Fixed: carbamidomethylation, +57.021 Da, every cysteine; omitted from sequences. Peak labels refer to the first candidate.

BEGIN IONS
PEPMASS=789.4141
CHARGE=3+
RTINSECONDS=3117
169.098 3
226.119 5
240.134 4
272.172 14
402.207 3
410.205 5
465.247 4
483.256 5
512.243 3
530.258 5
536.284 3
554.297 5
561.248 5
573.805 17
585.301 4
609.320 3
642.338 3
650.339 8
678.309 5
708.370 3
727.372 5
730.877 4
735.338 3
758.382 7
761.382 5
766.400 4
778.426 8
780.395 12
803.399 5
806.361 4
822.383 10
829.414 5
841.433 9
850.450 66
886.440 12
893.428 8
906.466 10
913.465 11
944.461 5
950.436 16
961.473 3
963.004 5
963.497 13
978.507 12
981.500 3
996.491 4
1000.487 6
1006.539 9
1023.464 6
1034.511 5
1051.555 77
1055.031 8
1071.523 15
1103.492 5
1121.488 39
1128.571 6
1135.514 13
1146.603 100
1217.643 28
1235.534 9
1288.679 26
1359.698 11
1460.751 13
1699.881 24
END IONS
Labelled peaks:
- y6, 650.339
- y7 +K, 778.426
- y9 +AE, 978.507
- y11 +PA, 1146.603
- y11++, 573.805
- y12 +A, 1217.643
- y12++, 609.320
- y13 +A, 1288.679
- y14 +A, 1359.698
- y15 +T, 1460.751
- y15++, 730.877
- y16++ +A, 766.400
- y18 +PA, 1699.881
- y18++, 850.450
- y20++ +PQ, 963.004
- y22++ +PS, 1055.031
- y23+++ +A, 727.372
- b10, 906.466
- y9-NH3, 961.473
- y11-H2O, 1128.571
- y18-H2O++, 841.433
- b2-H2O, 169.098
- b3-H2O, 240.134
- int. PQ, 226.119
- int. PSPQ, 410.205
- int. PQPAA, 465.247
- int. PAATAA, 483.256
Best hit: VSAPSPQPAATAAAPAAEKTESVSK (confident)
Modified residues: none | Molecular formula: C101H168N28O37 | Precursor error: +3.4 ppm | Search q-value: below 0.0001 | Residues the ladder does not order: V1-S2, P4-S5, P6-Q7, P8-A9, P15-A16, A17-E18, T20-K25

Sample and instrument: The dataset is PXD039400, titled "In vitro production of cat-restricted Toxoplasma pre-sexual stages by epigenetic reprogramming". The study covers Homo sapiens and Toxoplasma gondii RH. Cleavage enzyme: trypsin. Instrument = Q Exactive HF.